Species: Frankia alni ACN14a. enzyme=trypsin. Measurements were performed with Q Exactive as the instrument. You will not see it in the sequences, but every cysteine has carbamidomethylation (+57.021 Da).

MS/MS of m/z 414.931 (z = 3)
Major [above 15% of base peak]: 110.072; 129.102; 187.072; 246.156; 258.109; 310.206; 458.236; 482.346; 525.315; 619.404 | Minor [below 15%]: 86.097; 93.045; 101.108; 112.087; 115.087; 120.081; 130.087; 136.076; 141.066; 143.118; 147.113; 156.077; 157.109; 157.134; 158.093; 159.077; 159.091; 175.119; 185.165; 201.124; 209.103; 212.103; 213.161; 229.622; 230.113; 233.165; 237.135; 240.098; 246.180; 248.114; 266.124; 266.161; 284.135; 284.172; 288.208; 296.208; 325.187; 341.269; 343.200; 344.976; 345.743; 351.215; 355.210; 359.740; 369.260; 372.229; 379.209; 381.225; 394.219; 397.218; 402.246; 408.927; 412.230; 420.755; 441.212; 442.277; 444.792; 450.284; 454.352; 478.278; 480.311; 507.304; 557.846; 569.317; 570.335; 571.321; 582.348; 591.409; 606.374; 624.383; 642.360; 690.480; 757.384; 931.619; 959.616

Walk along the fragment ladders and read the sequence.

Precursor record: m/z 414.931 | charge 3+ | neutral mass 1241.771 Da.

Starting from water plus a proton (19.018), the y series reads from the C-terminus:
y1 147.113: +128.095 = K
y2 284.172: +137.059 = H
y3 355.210: +71.038 = A
y4 412.230: +57.020 = G
y5 525.315: +113.085 = L/I
y6 624.383: +99.068 = V
Step from the last y ion to MH+: 618.40 = a gap of unknown composition

Stepping through the b ions from the N-terminus, beginning from a proton (1.007):
b(n) 369.260: +368.253 = a gap of unknown composition
b(n) 482.346: +113.086 = L/I
b(n) 619.404: +137.058 = H
b(n) 959.616: +340.212 = a gap of unknown composition
(MH+ - H2O) less the final b ion: 265.15 = a gap consistent with H + K

That gives (368.253 Da)LHVLGAHK; these steps do not settle the rest. Leu and Ile weigh the same, so both are written L.

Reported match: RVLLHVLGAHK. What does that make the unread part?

368.253: RVL, 368.254 by calculation
Whole peptide: calculated 1241.772 Da, measured 1241.771.

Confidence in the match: 99%
Peak labels: 147.113: y1+ | 284.172: y2+ | 355.210: y3+ | 412.230: y4+ | 525.315: y5+ | 624.383: y6+ | 381.225: y7++ | 369.260: b3+ | 482.346: b4+ | 619.404: b5+ | 310.206: b5++ | 359.740: b6++ | 444.792: b8++ | 959.616: b9+ | 480.311: b9++ | 129.102: y1-H2O+ | 130.087: y1-NH3+ | 266.161: y2-H2O+ | 394.219: y4-H2O+ | 120.081: b2-NH3++ | 233.165: b4-NH3++ | 341.269: a3+ | 454.352: a4+ | 591.409: a5+ | 931.619: a9+ | 408.927: p-H2O+++ | 185.165: internal VL-CO | 209.103: internal AH | 213.161: internal VL | 237.135: internal HV | 266.124: internal GAH | 379.209: internal LGAH | 86.097: imm L/I | 101.108: imm K | 110.072: imm H | 112.087: imm R-NH3